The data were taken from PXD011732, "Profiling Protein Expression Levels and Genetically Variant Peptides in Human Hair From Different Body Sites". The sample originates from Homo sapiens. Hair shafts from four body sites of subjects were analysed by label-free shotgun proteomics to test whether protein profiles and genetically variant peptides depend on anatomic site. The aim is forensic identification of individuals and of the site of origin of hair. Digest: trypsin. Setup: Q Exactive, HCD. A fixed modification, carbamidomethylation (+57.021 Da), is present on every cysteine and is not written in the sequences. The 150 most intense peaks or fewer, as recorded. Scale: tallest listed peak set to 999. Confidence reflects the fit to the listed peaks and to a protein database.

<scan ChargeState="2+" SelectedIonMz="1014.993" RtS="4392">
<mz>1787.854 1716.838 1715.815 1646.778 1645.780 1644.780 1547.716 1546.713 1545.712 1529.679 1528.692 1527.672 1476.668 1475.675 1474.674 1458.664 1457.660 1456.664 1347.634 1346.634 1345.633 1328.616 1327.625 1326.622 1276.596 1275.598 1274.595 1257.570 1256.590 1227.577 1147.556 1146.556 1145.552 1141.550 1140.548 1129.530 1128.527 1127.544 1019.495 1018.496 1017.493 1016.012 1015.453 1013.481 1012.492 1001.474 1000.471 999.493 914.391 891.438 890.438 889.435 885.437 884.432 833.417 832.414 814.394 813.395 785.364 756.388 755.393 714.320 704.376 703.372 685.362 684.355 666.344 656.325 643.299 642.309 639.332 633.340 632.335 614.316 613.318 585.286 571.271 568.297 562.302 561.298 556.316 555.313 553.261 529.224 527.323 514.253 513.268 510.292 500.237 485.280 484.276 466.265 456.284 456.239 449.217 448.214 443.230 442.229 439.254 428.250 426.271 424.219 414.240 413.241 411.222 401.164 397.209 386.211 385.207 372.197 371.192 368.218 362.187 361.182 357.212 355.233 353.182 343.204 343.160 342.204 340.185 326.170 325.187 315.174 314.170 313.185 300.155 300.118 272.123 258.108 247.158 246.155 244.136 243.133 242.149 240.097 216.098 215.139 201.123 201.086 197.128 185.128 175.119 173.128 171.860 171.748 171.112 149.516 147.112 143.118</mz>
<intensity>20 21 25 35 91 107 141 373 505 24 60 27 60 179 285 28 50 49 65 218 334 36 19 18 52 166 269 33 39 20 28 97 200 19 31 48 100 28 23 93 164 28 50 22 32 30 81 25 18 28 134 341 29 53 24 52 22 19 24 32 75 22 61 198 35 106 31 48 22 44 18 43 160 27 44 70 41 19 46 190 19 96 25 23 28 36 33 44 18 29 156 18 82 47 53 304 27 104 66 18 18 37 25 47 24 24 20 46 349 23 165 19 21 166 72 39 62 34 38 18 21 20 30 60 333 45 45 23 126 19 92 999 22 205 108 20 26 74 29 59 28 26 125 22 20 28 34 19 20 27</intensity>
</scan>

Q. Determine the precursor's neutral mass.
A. Multiplying (m/z − 1.00728) by 2 gives a neutral mass of 2027.971 Da.

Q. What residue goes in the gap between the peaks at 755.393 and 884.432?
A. A residue mass of 129.043, that of glutamate (E), matches the observed gap of 129.039.

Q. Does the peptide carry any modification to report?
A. No, nothing to report.

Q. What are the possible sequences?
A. LEAAVAEAEQQGEAALSDAR 99%

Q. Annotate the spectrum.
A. 175.119 (y_1) | 246.155 (y_2) | 361.182 (y_3) | 448.214 (y_4) | 561.298 (y_5) | 632.335 (y_6) | 703.372 (y_7) | 832.414 (y_8) | 889.435 (y_9) | 1017.493 (y_10) | 1145.552 (y_11) | 1274.595 (y_12) | 1345.633 (y_13) | 1474.674 (y_14) | 1545.712 (y_15) | 1644.780 (y_16) | 1715.815 (y_17) | 243.133 (b_2) | 314.170 (b_3) | 385.207 (b_4) | 484.276 (b_5) | 555.313 (b_6) | 684.355 (b_7) | 755.393 (b_8) | 884.432 (b_9) | 1012.492 (b_10) | 1140.548 (b_11) | 1326.622 (b_13) | 1000.471 (y_10-NH3) | 1127.544 (y_11-H2O) | 1128.527 (y_11-NH3) | 1256.590 (y_12-H2O) | 1257.570 (y_12-NH3) | 1327.625 (y_13-H2O) | 1328.616 (y_13-NH3) | 1456.664 (y_14-H2O) | 1457.660 (y_14-NH3) | 1528.692 (y_15-NH3) | 466.265 (b_5-H2O) | 666.344 (b_7-H2O) | 215.139 (a_2) | 357.212 (a_4) | 456.284 (a_5) | 143.118 (int AV-CO) | 171.112 (int AV) | 173.128 (int LS-CO) | 185.128 (int AL) | 201.086 (int EA) | 201.123 (int LS) | 240.097 (int EQ-H2O) | 242.149 (int AAV) | 258.108 (int EQ) | 272.123 (int EAA) | 300.155 (int VAE) | 313.185 (int AAVA) | 371.192 (int EAAV) | 401.164 (int AEAE) | 244.136 (b_2 13C) | 247.158 (y_2 13C) | 315.174 (b_3 13C) | 362.187 (y_3 13C) | 372.197 (int EAAV 13C) | 386.211 (b_4 13C) | 449.217 (y_4 13C) | 485.280 (b_5 13C) | 556.316 (b_6 13C) | 562.302 (y_5 13C) | 633.340 (y_6 13C) | 685.362 (b_7 13C) | 704.376 (y_7 13C) | 833.417 (y_8 13C) | 885.437 (b_9 13C) | 890.438 (y_9 13C) | 891.438 (y_9 13C2) | 1001.474 (y_10-NH3 13C) | 1018.496 (y_10 13C) | 1019.495 (y_10 13C2) | 1129.530 (y_11-NH3 13C) | 1141.550 (b_11 13C) | 1146.556 (y_11 13C) | 1147.556 (y_11 13C2) | 1275.598 (y_12 13C) | 1276.596 (y_12 13C2) | 1346.634 (y_13 13C) | 1347.634 (y_13 13C2) | 1458.664 (y_14-NH3 13C) | 1475.675 (y_14 13C) | 1476.668 (y_14 13C2) | 1546.713 (y_15 13C) | 1547.716 (y_15 13C2) | 1645.780 (y_16 13C) | 1646.778 (y_16 13C2)

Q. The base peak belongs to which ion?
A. Peak at m/z 246.155, assigned y_2: the last 2 residues (AR), charge 1+.

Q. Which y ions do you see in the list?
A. y1, y2, y3, y4, y5, y6, y7, y8, y9, y10, y11, y12, y13, y14, y15, y16 and y17.

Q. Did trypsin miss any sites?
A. Zero missed sites.